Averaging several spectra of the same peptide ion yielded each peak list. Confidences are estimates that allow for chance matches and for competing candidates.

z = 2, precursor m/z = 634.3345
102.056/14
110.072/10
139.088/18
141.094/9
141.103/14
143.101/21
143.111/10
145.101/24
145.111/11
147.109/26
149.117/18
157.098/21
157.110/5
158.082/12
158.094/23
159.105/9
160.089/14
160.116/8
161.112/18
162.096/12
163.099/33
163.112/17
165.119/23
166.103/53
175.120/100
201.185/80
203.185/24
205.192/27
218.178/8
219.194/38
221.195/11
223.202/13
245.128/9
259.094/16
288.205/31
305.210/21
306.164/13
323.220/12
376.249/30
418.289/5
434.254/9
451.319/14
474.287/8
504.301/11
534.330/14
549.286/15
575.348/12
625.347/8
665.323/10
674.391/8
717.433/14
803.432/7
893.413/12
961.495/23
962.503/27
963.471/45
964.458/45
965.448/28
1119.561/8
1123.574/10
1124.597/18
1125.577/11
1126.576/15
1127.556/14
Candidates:
1) [+304.2054]-C[+57.0215]EAVSEIR | very strong
Modifications: an iTRAQ 8-plex tag on the N-terminus and carbamidomethylation on C1
Molecular formula: C45[13C]7H90N15[15N]O18S
Taxon: Escherichia coli
Order not shown by the fragments: V4-E6
Peak identities:
102.056  immonium E
157.110  y1-H2O
158.094  y1-NH3
175.120  y1
288.205  y2
305.210  intact tag
665.323  b3
674.391  y6
803.432  y7

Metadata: Source species: Escherichia coli. Dissociation method: HCD.